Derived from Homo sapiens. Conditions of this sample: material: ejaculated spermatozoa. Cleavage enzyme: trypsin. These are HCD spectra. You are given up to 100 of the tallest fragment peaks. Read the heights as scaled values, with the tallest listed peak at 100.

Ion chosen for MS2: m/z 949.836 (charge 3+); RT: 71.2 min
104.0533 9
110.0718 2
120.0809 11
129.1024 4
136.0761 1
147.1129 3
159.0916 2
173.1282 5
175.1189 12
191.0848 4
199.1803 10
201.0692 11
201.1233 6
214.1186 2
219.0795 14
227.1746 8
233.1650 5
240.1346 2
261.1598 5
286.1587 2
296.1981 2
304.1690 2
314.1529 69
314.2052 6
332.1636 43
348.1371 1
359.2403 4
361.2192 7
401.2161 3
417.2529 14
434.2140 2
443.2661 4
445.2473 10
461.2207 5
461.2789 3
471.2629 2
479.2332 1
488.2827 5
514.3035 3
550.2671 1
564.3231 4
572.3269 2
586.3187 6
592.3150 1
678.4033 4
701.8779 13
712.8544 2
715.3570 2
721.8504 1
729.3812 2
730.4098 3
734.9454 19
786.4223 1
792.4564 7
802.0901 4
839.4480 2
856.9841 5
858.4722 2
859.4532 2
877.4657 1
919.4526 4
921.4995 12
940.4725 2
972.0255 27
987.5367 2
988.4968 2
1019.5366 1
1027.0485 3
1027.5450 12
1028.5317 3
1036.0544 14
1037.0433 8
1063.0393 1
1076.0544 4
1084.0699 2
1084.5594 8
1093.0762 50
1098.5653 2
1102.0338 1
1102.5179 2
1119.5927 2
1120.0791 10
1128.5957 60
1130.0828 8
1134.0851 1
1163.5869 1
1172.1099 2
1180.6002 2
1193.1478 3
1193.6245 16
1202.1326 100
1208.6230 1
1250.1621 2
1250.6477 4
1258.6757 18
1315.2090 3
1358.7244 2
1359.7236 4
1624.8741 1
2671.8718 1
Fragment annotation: 104.0533 [imm. M]; 120.0809 [imm. F]; 173.1282 [internal SL-CO]; 175.1189 [y1]; 191.0848 [a2]; 199.1803 [internal LI-CO]; 201.0692 [b2-H2O]; 201.1233 [internal SL]; 219.0795 [b2]; 227.1746 [internal LI]; 233.1650 [internal IF-CO]; 261.1598 [internal IF]; 296.1981 [internal SLI-H2O]; 304.1690 [a3]; 314.1529 [b3-H2O]; 314.2052 [internal SLI]; 332.1636 [b3]; 359.2403 [y3]; 417.2529 [a4]; 445.2473 [b4]; 461.2789 [internal SLIF]; 488.2827 [y4]; 564.3231 [a5]; 572.3269 [y9++]; 592.3150 [b5]; 678.4033 [y11++]; 730.4098 [y6]; 734.9454 [y12++]; 792.4564 [y13++]; 839.4480 [y21+++]; 856.9841 [y14++]; 859.4532 [y7]; 921.4995 [y15++]; 972.0255 [y16++]; 988.4968 [b9-H2O]; 1027.0485 [y17-H2O++]; 1027.5450 [y17-NH3++]; 1036.0544 [y17++]; 1084.0699 [y18-H2O++]; 1084.5594 [y18-NH3++]; 1093.0762 [y18++]; 1119.5927 [y19-H2O++]; 1120.0791 [y19-NH3++]; 1128.5957 [y19++]; 1180.6002 [b20++]; 1193.6245 [y20-NH3++]; 1202.1326 [y20++]; 1250.1621 [y21-NH3++]; 1258.6757 [y21++]; 1315.2090 [y22++]; 1358.7244 [y23++]
Ranking:
* MSLIFANQTEEDILVRKELEEIAR: 0.99
PTMs: none
Backbone bonds with an ion: 19 of 23
Protein: NADH-cytochrome b5 reductase 2 (CYB5R2, Q6BCY4)
Protein's organism: Homo sapiens
Residues whose order the peaks leave open: L14-V15, R16-K17, L19-E20, I22-A23